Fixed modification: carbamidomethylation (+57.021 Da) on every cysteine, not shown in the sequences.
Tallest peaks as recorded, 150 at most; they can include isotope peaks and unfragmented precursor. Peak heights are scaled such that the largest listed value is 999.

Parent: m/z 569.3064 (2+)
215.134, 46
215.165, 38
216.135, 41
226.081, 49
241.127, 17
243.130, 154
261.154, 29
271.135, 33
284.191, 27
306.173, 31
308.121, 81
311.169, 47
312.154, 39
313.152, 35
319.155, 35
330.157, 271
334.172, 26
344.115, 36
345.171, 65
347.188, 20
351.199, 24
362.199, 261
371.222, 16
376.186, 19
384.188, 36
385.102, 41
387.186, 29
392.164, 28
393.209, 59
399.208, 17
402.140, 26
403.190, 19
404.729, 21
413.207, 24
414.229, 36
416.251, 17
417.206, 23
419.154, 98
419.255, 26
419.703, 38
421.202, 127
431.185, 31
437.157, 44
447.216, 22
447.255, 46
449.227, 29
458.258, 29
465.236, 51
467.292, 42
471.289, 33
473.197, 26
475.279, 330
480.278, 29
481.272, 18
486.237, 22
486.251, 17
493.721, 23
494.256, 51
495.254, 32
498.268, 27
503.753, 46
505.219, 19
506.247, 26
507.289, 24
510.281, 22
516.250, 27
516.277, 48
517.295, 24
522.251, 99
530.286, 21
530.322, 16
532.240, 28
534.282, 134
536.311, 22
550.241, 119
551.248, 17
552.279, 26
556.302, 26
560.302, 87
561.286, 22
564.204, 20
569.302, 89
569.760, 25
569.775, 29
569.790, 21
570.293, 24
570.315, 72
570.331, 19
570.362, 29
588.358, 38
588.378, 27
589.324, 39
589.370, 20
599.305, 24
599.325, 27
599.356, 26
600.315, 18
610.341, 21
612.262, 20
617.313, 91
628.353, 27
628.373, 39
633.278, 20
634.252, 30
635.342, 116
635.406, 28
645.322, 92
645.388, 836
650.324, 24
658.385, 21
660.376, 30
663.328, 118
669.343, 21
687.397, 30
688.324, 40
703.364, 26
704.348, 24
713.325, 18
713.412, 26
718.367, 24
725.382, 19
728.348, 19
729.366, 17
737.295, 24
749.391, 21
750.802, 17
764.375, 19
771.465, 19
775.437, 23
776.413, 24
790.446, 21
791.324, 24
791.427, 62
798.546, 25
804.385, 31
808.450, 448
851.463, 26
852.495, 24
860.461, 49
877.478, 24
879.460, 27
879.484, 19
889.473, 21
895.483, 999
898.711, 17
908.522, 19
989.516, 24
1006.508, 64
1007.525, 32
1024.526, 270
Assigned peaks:
mz,ion
261.154,y2
362.199,y3
475.279,y4
588.378,y5
645.388,y6
808.450,y7
404.729,y7++
895.483,y8
1024.526,y9
243.130,b2
330.157,b3
550.241,b5
663.328,b6
776.413,b7
877.478,b8
345.171,y3-NH3
458.258,y4-NH3
628.373,y6-NH3
790.446,y7-H2O
791.427,y7-NH3
1006.508,y9-H2O
503.753,y9-H2O++
312.154,b3-H2O
532.240,b5-H2O
645.322,b6-H2O
215.134,a2
522.251,a5
560.302,precursor-H2O++
308.121,SYG internal
334.172,YGL internal
421.202,SYGL internal
447.255,YGLI internal
551.248,b5 isotope
ID: IESYGLITNK (very high)
Mods: none
Calculated monoisotopic mass: 1136.6077 Da
Cleavages seen: 8 of 9
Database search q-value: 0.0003
Precursor neutral mass: 1136.598 Da
Peptide ends: one end was not made by the enzyme

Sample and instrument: Proteolysis was carried out with trypsin.